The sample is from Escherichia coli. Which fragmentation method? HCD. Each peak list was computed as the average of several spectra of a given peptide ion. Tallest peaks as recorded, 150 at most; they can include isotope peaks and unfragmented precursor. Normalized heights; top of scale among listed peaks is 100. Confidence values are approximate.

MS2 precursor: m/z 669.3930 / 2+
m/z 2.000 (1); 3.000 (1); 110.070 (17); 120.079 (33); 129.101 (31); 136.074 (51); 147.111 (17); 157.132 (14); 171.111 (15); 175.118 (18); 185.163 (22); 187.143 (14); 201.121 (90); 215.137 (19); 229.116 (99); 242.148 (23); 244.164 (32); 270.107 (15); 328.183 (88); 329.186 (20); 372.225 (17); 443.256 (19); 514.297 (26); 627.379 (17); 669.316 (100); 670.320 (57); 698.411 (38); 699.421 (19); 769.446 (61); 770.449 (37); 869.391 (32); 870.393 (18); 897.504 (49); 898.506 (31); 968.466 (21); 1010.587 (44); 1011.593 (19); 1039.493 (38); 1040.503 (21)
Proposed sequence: DIVLQAAIAAGAPK
Estimated confidence: very high
PTMs: none
Molecular formula: C60H104N16O18
Calculated mass: 1336.7715 Da
Order taken from the database: D1-I2, G11-A12
Labelled peaks:
| m/z | ion |
|---|---|
| 129.101 | y1-H2O |
| 147.111 | y1 |
| 201.121 | a2 |
| 229.116 | b2 |
| 242.148 | int. LQ |
| 244.164 | y2 |
| 328.183 | b3 |
| 329.186 | b3 13C |
| 372.225 | y4 |
| 443.256 | y5 |
| 514.297 | y6 |
| 627.379 | y7 |
| 698.411 | y8 |
| 699.421 | y8 13C |
| 769.446 | y9 |
| 770.449 | y9 13C |
| 897.504 | y10 |
| 898.506 | y10 13C |
| 1010.587 | y11 |
| 1011.593 | y11 13C |